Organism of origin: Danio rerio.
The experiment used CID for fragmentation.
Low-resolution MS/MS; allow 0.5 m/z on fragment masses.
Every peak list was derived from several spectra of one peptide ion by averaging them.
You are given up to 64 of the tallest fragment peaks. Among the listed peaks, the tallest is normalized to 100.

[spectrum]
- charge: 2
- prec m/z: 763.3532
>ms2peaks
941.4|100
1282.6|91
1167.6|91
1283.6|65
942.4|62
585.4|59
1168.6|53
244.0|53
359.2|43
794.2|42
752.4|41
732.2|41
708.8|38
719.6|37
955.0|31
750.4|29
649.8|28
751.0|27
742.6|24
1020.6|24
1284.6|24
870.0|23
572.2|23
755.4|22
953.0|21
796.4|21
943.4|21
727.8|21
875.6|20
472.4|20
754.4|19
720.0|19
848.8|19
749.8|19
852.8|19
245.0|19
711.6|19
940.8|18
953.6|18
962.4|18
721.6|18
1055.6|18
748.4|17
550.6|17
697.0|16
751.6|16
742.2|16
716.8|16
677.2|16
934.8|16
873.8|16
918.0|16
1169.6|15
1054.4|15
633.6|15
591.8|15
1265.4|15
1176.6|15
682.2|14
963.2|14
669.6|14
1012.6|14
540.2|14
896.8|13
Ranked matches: {"DLDQIFC[+57.0215]QFDPK": 0.99}
Mods: carbamidomethylation on C7
Molecular formula: C68H100N16O22S
Calculated mass: 1524.6919 Da
Explained intensity: 45%
Bonds covered: 7 of 11
Stretches of unproven order: D1-D3, C7-Q8, P11-K12
Fragment matches: 244.0 = y2 | 359.2 = y3 | 472.4 = b4 | 585.4 = b5 | 591.8 = y9^2 | 732.2 = b6 | 754.4 = precursor-H2O^2 | 794.2 = y6 | 941.4 = y7 | 942.4 = y7 M+1 | 1020.6 = b8 | 1054.4 = y8 | 1167.6 = b9 | 1168.6 = b9 M+1 | 1282.6 = b10 | 1283.6 = b10 M+1